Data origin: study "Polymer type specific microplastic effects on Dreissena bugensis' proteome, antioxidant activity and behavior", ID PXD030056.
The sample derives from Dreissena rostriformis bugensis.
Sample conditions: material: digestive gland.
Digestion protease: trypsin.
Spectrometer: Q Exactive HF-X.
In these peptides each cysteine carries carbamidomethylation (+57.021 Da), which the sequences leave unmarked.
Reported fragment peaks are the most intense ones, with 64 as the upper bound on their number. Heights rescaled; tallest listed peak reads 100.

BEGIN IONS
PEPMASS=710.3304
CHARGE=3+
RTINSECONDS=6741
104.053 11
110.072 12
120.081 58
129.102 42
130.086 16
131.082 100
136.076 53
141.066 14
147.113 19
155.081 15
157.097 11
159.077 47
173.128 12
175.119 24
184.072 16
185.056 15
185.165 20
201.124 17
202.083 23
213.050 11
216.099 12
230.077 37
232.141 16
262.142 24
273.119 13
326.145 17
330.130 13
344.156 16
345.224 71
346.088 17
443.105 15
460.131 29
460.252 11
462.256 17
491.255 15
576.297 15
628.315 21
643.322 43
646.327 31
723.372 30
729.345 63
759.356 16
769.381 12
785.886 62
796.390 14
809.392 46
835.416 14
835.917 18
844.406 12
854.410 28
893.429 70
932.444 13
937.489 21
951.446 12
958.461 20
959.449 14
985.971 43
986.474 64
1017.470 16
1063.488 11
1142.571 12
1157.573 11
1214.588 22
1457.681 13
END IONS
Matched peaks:
- 175.119: y1
- 232.141: y2
- 345.224: y3
- 460.252: y4
- 646.327: y5
- 809.392: y6
- 937.489: y7
- 1157.573: y9
- 1214.588: y10
- 643.322: y11++
- 1457.681: y13
- 729.345: y13++
- 785.886: y14++
- 835.416: y15++
- 230.077: b2
- 460.131: b4
- 628.315: y5-H2O
- 213.050: b2-NH3
- 443.105: b4-NH3
- 202.083: a2
- 330.130: internal DDV
- 346.088: internal DDD
- 136.076: imm. Y
- 835.917: y15++ 13C
Candidates:
#1 NDDDVLGDAGGYKYWDIGR (highly likely, 90%)
Chemical formula: C93H133N25O33
Calculated monoisotopic mass: 2127.9498 Da
Mass error: +9.2 ppm
Matched intensity: 42%
Protein: Arginine kinase (DPMN_045310, A0A9D4I1A3)
Position in protein: 596-614
Neutral mass: 2127.969 Da
Order not shown by the fragments: N1-D2, G7-D8, G11-Y12